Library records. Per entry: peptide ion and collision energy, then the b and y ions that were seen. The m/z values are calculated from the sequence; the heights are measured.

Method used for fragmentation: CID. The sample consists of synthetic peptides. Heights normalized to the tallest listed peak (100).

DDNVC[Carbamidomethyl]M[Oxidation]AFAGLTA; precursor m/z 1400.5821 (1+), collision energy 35
579.314=1.0 [y6+]
650.351=1.0 [y7+]
751.239=1.0 [b6+]
797.386=2.0 [y8+]
822.276=6.0 [b7+]
957.417=5.0 [y9+]
969.344=18.0 [b8+]
1040.381=33.0 [b9+]
1056.485=1.0 [y10+]
1097.403=16.0 [b10+]
1170.528=2.0 [y11+]
1210.487=100.0 [b11+]
1311.534=64.0 [b12+]

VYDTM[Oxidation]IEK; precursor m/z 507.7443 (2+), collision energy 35
263.139=25.0 [b2+]
276.155=2.0 [y2+]
376.678=5.0 [y6++]
378.166=8.0 [b3+]
389.239=2.0 [y3+]
458.210=5.0 [y7++]
479.214=13.0 [b4+]
536.275=2.0 [y4+]
637.323=11.0 [y5+]
739.333=2.0 [b6+]
752.349=100.0 [y6+]
868.376=6.0 [b7+]
915.413=13.0 [y7+]

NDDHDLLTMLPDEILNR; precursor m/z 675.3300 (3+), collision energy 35
289.162=4.0 [y2+]
402.246=6.0 [y3+]
428.730=56.0 [y7++]
462.707=1.0 [b8++]
482.163=1.0 [b4+]
485.272=5.0 [y8++]
515.330=4.0 [y4+]
528.227=23.0 [b9++]
550.792=3.0 [y9++]
584.769=66.0 [b10++]
601.316=3.0 [y10++]
633.295=3.0 [b11++]
644.373=6.0 [y5+]
755.330=4.0 [b13++]
759.400=5.0 [y6+]
811.872=9.0 [b14++]
823.358=3.0 [b7+]
840.443=2.0 [y14++]
856.452=100.0 [y7+]
868.414=8.0 [b15++]
924.406=4.0 [b8+]
925.435=5.0 [b16++]
969.536=5.0 [y8+]
1055.446=18.0 [b9+]
1168.530=18.0 [b10+]

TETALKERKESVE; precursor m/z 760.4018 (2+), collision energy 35
231.098=2.0 [b2+]
247.129=1.0 [y2+]
332.145=3.0 [b3+]
403.182=4.0 [b4+]
463.203=1.0 [y4+]
502.772=2.0 [y8++]
516.266=4.0 [b5+]
529.304=8.0 [b9++]
559.314=4.0 [y9++]
591.298=6.0 [y5+]
593.825=16.0 [b10++]
594.833=10.0 [y10++]
637.341=16.0 [b11++]
644.361=1.0 [b6+]
645.357=55.0 [y11++]
686.875=100.0 [b12++]
709.878=4.0 [y12++]
747.400=18.0 [y6+]
773.404=7.0 [b7+]
876.442=24.0 [y7+]
929.505=6.0 [b8+]
1004.537=28.0 [y8+]
1057.600=11.0 [b9+]
1117.621=11.0 [y9+]
1186.643=4.0 [b10+]
1188.658=5.0 [y10+]
1289.706=4.0 [y11+]

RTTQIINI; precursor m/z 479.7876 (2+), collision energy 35
246.145=52.0 [y2+]
357.219=21.0 [b6++]
359.229=16.0 [y3+]
414.240=53.0 [b7++]
487.262=6.0 [b4+]
600.372=36.0 [y5+]
713.430=100.0 [b6+]
827.473=24.0 [b7+]